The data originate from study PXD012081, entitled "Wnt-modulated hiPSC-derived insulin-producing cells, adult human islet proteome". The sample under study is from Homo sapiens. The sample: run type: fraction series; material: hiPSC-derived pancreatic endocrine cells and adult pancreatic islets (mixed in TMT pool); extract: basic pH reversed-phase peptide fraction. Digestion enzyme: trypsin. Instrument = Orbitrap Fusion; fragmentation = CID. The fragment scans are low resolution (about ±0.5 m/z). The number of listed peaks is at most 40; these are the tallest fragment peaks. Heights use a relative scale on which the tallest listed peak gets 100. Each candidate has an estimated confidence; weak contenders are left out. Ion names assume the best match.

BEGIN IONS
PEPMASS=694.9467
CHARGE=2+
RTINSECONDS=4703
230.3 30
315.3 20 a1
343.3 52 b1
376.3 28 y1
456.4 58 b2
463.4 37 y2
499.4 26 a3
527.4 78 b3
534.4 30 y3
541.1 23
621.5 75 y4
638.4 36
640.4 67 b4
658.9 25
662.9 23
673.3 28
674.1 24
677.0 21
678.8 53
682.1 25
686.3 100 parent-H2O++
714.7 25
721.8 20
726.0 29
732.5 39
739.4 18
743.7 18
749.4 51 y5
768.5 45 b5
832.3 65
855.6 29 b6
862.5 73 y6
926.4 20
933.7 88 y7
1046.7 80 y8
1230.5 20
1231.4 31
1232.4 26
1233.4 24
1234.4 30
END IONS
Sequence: [TMT6plex]-LLALQSASK[TMT6plex]
Match confidence: 99%
PTMs: a TMT 6/10/11-plex tag on the N-terminus and a TMT 6/10/11-plex tag on K9 | Molecular formula: C57[13C]8H115N13[15N]2O17 | Theoretical neutral mass: 1387.8804 Da | Precursor error: -1.2 ppm | Explained intensity: 59% | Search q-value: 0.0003 | From protein: Zinc finger C3H1 domain-containing protein (ZFC3H1, O60293) | Precursor neutral mass: 1387.879 Da | Residues whose order the peaks leave open: none